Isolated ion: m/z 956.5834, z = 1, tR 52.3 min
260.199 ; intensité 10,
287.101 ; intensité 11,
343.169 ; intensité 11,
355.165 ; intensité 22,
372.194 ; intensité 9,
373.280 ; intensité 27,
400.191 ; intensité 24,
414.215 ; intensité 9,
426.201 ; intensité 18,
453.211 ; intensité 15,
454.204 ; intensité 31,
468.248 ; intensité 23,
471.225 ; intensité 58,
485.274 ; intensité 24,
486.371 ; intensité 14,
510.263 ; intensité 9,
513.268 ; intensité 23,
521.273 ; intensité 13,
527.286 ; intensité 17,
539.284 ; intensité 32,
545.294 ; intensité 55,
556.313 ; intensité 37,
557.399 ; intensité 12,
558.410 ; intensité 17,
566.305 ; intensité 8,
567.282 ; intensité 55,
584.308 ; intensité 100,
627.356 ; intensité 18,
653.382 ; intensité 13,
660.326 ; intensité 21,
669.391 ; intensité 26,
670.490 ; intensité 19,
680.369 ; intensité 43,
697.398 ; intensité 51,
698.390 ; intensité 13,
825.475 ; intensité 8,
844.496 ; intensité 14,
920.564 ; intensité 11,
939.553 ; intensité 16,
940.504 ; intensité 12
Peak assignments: 260.20 [y2], 287.10 [b3], 343.17 [int NDI], 372.19 [a4], 373.28 [y3], 400.19 [b4], 453.21 [b5-H2O], 454.20 [b5-NH3], 471.23 [b5], 486.37 [y4], 556.31 [a6], 557.40 [y5], 566.31 [b6-H2O], 567.28 [b6-NH3], 584.31 [b6], 669.39 [a7], 670.49 [y6], 680.37 [b7-NH3], 697.40 [b7], 698.39 [b7 M+1], 825.48 [b8], 939.55 [precursor-NH3]
First choice: GNDIALLKL
Estimated confidence: 0.85
Could also be: GNDIALIKL (confidence 0.10)
Modified residues: none
Molecular formula: C43H77N11O13
Bonds covered: 6 of 8
Precursor neutral mass: 955.576 Da

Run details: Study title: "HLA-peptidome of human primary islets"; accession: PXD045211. Derived from Homo sapiens. Conditions of this sample: material: pancreatic islets; clinical group: non-diabetic donor; treatment: none (untreated); extract: HLA class I-bound peptides (W6/32 immunoprecipitation). The peptides were not produced by a protease digestion step. The experiment used timsTOF SCP as its mass spectrometer.